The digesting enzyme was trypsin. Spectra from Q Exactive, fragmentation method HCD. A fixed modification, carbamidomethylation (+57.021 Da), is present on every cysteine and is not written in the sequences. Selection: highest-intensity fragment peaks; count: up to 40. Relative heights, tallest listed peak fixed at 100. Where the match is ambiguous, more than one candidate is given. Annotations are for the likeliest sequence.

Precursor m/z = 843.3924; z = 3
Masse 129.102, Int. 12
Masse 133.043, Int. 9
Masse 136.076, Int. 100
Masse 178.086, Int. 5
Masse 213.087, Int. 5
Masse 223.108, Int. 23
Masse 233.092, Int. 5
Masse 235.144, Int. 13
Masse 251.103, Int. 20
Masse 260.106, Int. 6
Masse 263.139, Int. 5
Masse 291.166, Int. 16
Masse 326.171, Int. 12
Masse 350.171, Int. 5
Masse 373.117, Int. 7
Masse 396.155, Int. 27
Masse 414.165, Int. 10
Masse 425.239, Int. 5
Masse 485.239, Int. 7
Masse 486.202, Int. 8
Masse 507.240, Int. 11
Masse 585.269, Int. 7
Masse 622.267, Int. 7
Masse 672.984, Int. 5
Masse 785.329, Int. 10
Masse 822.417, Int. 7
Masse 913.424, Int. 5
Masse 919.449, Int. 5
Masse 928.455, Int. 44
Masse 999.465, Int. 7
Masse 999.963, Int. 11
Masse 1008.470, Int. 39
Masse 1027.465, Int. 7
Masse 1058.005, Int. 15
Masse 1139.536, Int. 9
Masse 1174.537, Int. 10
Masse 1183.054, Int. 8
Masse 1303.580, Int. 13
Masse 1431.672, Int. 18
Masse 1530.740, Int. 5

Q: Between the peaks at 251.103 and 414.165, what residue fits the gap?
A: The step is 163.062; tyrosine (Y) has residue mass 163.063 and matches it.

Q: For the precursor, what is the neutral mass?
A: Multiplying (m/z − 1.00728) by 3 gives a neutral mass of 2527.155 Da.

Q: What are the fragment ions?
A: y1-H2O at 129.102; imm. C(cam) at 133.043; imm. Y at 136.076; internal PD at 213.087; a2 at 223.108; b2-H2O at 233.092; internal YV-CO at 235.144; b2 at 251.103; internal VC at 260.106; internal YV at 263.139; y3 at 291.166; internal PDL at 326.171; internal SYV at 350.171; internal CPD at 373.117; b3-H2O at 396.155; b3 at 414.165; internal PDLV at 425.239; internal CPDL at 486.202; y5 at 507.240; y6 at 622.267; y7 at 785.329; y14²⁺ at 822.417; y8 at 913.424; y16-H2O²⁺ at 919.449; y16²⁺ at 928.455; y17-H2O²⁺ at 999.465; y17-NH3²⁺ at 999.963; y17²⁺ at 1008.470; y9 at 1027.465; y18²⁺ at 1058.005; y19²⁺ at 1139.536; y10 at 1174.537; y20²⁺ at 1183.054; y11 at 1303.580; y12 at 1431.672; y13 at 1530.740

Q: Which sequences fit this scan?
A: YSYVCPDLVKEFNKYDTDGSK
Estimated probability: 99%
Lower-ranked matches: none in contention

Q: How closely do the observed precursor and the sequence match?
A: Compared with the calculated m/z (843.3932), the error amounts to -0.9 ppm.

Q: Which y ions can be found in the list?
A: y3, y5, y6, y7, y8, y9, y10, y11, y12, y13, y14, y16, y17, y18, y19 and y20.

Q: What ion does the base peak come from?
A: At m/z 136.076 the ion is imm. Y, which denotes the immonium ion of tyrosine.

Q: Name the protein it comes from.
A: Actin-related protein 3 (ACTR3, P61158), residues 231 to 251.